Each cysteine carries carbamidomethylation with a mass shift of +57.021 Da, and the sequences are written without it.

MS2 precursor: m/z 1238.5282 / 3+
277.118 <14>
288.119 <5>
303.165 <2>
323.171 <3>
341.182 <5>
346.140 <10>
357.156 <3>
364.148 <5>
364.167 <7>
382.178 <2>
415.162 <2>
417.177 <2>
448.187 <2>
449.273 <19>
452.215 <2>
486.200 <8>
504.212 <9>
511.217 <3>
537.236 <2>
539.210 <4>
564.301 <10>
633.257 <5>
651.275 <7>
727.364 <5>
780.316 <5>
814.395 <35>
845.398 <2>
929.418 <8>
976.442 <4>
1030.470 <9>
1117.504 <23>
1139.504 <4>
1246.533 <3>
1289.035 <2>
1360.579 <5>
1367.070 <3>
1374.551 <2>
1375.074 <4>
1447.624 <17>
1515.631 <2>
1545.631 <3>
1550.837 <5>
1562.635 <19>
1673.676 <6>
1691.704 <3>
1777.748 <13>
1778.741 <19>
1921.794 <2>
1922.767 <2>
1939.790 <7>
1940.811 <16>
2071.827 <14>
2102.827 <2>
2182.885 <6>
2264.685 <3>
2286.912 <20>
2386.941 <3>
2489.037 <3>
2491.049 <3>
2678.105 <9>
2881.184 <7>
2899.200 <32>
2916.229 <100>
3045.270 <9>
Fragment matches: 449.27 y(4) | 564.30 y(5) +D | 727.36 y(6) +Y | 814.40 y(7) +S | 929.42 y(8) +D | 1030.47 y(9) +T | 1117.50 y(10) +S | 1246.53 y(11) +E | 1360.58 y(12) +N | 1447.62 y(13) +S | 1562.64 y(14) +D | 1777.75 y(16) +SQ | 1940.81 y(17) +Y | 2071.83 y(18) +M | 2286.91 y(20) +SQ | 2489.04 y(22) +TT | 1374.55 y(25)++ +ATS | 2916.23 y(27) +PA | 3045.27 y(28) +E | 382.18 b(3) +FSF | 511.22 b(4) +E | 1545.63 y(14)-NH3 | 1673.68 y(15)-NH3 | 1922.77 y(17)-H2O | 2182.89 y(19)-NH3 | 2899.20 y(27)-NH3 | 364.17 b(3)-H2O | 651.28 b(6)-H2O | 780.32 b(7)-H2O | 277.12 internal-FE | 288.12 internal-ESA | 303.17 internal-SSK | 341.18 internal-PAAT | 346.14 internal-SFE-H2O | 364.15 internal-SFE | 448.19 internal-TSQM | 1778.74 y(16) 13C
Rank 1: FSFESAEPAATSTTSQMYSQDSNESTDSYDSSKK
Estimated confidence: 99%
Formula: C154H229N39O66S | Precursor mass error: +3.9 ppm | Matched intensity: 81% | From protein: Diguanylate cyclase (GGDEF) domain protein (FUT82_10850, A0A0B7GT23) | Measured neutral mass: 3712.563 Da | Residues whose order the peaks leave open: F1-F3, S5-A6, P8-A9, A10-S12, S15-Q16, S19-Q20, S31-K34

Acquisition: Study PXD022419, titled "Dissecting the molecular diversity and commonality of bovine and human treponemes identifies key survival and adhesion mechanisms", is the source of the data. The protein sample was treated with trypsin for digestion. MS used: Q Exactive.